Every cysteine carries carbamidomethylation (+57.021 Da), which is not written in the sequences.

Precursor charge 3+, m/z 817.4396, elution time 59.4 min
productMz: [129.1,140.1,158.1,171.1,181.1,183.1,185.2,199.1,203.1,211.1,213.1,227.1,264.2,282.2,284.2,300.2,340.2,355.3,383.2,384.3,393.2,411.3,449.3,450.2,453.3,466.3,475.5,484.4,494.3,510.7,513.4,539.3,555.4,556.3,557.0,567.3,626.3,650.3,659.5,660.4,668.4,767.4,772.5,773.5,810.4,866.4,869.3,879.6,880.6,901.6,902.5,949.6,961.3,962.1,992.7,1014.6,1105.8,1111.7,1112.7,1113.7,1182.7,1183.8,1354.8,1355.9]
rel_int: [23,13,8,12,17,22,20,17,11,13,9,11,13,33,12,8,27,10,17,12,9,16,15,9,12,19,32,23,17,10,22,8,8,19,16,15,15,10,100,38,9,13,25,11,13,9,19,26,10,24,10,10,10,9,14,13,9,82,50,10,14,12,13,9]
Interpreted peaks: 129.1 y(1)-H2O, 203.1 a(2), 213.1 b(2)-H2O, 282.2 y(5)++, 300.2 a(3), 411.3 b(4)-H2O, 449.3 y(4), 556.3 y(10)++, 659.5 y(6), 660.4 y(6) iso1, 772.5 y(7), 773.5 y(7) iso1, 869.3 y(17)++, 901.6 y(8), 902.5 y(8) iso1, 961.3 y(19)++, 992.7 b(20)-H2O++, 1014.6 y(9), 1111.7 y(10), 1112.7 y(10) iso1, 1182.7 y(11), 1183.8 y(11) iso1, 1354.8 y(13), 1355.9 y(13) iso1
Interpretation: ETPTTPSPEGVTAAPLEIPISSKK
Probability: 0.90
Mods: none
Chemical formula: C108H180N26O38
Theoretical neutral mass: 2449.2952 Da
Precursor mass error: +0.7 ppm
Intensity explained: 50%
Bonds covered: 11 of 23
Taxon: Mus musculus
Residues the ladder does not order: E1-T5, P6-S7, P8-V11, T12-A13, S21-K24

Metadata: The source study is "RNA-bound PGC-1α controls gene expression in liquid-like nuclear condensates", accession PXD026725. The analysed material came from Mus musculus. Proteolysis was carried out with trypsin. Fragment tolerance: 0.5 m/z.